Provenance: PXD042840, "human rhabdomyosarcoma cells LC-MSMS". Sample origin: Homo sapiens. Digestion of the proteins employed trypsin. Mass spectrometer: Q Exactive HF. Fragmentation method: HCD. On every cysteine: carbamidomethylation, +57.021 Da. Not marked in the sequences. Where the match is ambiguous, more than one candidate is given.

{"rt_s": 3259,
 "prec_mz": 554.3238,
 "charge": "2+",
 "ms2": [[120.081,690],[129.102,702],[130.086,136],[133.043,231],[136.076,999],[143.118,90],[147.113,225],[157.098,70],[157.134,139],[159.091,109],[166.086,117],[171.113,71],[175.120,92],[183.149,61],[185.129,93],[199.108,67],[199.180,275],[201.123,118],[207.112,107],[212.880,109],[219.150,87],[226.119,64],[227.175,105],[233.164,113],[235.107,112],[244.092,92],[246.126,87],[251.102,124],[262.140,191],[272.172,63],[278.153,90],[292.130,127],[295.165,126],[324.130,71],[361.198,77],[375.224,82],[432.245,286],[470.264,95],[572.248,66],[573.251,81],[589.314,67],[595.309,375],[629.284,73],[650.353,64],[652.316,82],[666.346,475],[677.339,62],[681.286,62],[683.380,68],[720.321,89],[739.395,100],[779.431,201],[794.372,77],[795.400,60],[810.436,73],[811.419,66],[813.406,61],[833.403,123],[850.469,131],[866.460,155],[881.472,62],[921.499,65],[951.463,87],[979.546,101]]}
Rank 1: KLAAFWLMK
Posterior probability: 98%
Mods: none
Theoretical neutral mass: 1106.6311 Da
Error: +1.8 ppm
Matched intensity: 23%
Cleavages seen: 4 of 8
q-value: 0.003
From protein: Regulator of microtubule dynamics protein 1 (RMDN1, Q96DB5)
Position in protein: 277-285
Taxon: Homo sapiens
Neutral mass: 1106.633 Da
Ion assignments: 120.081 -> F immonium, 129.102 -> y1-H2O, 130.086 -> y1-NH3, 147.113 -> y1, 159.091 -> W immonium, 278.153 -> y2, 866.460 -> y7, 979.546 -> y8